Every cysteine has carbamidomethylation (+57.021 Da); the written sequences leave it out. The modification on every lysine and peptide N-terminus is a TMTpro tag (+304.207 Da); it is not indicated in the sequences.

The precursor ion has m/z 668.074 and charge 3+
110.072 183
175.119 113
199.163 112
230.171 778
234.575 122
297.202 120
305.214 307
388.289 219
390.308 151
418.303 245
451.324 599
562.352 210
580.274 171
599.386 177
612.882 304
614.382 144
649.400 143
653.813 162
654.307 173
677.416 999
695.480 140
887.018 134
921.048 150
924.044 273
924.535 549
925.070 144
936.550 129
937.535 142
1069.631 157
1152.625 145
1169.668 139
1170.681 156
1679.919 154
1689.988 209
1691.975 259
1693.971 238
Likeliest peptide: LKSEGTTPEK - 0.99
Modifications: only the fixed ones
Chemical formula: C70[13C]21H155N15[15N]6O27
Explained intensity: 33%
Bonds covered: 7 of 9
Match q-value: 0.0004
Measured neutral mass: 2001.200 Da
Peak assignments:
y1 451.324
y3 677.416
y6 936.550
y8 1152.625
b1 418.303
b5^2+ 562.352
b6^2+ 612.882
a1 390.308

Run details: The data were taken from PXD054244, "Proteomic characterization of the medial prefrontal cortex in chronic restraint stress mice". Derived from Mus musculus. Sample conditions: material: medial prefrontal cortex. Cleaved with trypsin. Acquired on Orbitrap Fusion Lumos.